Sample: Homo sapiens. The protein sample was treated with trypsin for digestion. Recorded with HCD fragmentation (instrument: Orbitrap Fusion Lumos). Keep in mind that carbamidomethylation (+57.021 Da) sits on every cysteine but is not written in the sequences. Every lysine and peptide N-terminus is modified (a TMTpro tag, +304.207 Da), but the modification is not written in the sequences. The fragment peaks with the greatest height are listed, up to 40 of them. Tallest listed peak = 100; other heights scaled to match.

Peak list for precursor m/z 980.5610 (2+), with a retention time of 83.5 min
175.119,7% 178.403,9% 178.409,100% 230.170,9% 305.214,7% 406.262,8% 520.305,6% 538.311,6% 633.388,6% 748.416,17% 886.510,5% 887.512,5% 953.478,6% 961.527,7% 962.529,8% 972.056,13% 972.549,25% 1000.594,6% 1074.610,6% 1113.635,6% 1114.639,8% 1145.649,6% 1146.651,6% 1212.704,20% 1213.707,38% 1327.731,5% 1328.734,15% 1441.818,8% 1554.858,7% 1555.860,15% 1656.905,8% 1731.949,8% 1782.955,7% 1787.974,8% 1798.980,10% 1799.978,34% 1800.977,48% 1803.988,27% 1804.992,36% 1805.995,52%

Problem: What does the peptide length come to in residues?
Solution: Length: 15 residues.

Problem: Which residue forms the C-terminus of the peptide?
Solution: R, arginine.

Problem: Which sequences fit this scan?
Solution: TNLDVNLAVNNLLSR
Reliability: 0.99
Lower-ranked matches: none

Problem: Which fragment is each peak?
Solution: 175.119 [y1 +R], 886.510 [y8], 1113.635 [y10 +NL], 1212.704 [y11 +V], 1327.731 [y12 +D], 1554.858 [y14 +NL], 406.262 [b1 +T], 520.305 [b2 +N], 633.388 [b3 +L], 748.416 [b4 +D], 961.527 [b6 +VN], 1074.610 [b7 +L], 1145.649 [b8 +A], 305.214 [intact tag], 887.512 [y8 13C], 962.529 [b6 13C], 1114.639 [y10 13C], 1146.651 [b8 13C]

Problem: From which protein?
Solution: E3 ubiquitin-protein ligase UBR5 (UBR5, O95071), residues 212 to 226.